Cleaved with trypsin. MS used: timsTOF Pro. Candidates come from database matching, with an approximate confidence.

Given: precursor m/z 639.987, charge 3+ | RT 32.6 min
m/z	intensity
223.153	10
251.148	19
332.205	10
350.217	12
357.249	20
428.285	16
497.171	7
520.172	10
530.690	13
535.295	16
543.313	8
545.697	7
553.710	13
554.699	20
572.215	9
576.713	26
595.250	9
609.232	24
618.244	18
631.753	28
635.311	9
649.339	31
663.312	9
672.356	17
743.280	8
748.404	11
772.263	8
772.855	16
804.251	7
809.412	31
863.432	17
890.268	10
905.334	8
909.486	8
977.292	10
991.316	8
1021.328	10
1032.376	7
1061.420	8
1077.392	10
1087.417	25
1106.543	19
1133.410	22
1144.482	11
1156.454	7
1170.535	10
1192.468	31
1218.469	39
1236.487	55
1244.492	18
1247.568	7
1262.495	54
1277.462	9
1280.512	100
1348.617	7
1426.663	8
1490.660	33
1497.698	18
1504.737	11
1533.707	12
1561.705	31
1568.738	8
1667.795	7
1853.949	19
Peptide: HLVANNVDM(+15.99)VHEDAPLK - 99%
Modifications: oxidation on M9; Calculated monoisotopic mass: 1916.9414 Da; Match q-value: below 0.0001; Residues whose order the peaks leave open: H1-L2, M9-V10, P15-K17
Fragment ions:
223.153	a2
251.148	b2
332.205	b3-H2O
350.217	b3
357.249	y3
428.285	y4
535.295	b5
543.313	y5
635.311	y11++
649.339	b6
672.356	y6
748.404	b7
809.412	y7
863.432	b8
1106.543	y10-CH4SO
1170.535	y10
1426.663	b13-CH4SO
1490.660	b13
1497.698	y13
1504.737	y14-CH4SO
1533.707	a14
1561.705	b14
1568.738	y14
1667.795	y15